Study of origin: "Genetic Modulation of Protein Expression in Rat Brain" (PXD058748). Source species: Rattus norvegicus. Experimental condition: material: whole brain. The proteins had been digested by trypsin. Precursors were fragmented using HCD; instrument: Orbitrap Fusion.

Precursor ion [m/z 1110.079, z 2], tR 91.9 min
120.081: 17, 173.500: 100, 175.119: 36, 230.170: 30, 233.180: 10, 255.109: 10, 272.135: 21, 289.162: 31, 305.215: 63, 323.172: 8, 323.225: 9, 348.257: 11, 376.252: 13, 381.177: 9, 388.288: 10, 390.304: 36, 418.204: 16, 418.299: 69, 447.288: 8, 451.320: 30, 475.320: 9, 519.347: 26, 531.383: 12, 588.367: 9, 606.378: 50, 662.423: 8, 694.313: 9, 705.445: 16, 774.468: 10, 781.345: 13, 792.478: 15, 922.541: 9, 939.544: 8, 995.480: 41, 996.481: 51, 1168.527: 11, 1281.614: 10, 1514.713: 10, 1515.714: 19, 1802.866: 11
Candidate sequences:
* (tmtpro)-LTSVSFLGDTLSFEENR [confident, 99%]
Chemical formula: C92[13C]7H156N22[15N]2O33 | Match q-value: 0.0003 | Neutral mass: 2218.143 Da | Order not fixed by the main ion series: L7-D9, T10-L11, F13-E14
Ion assignments:
120.081  Imm-F
175.119  y1+
272.135  y2-NH3+
289.162  y2+
305.215  cleaved tag
390.304  a1+
418.204  y3+
418.299  b1+
519.347  b2+
588.367  b3-H2O+
606.378  b3+
694.313  y5+
705.445  b4+
774.468  b5-H2O+
781.345  y6+
792.478  b5+
939.544  b6+
995.480  y8+
996.481  y8+ M+1
1514.713  y13+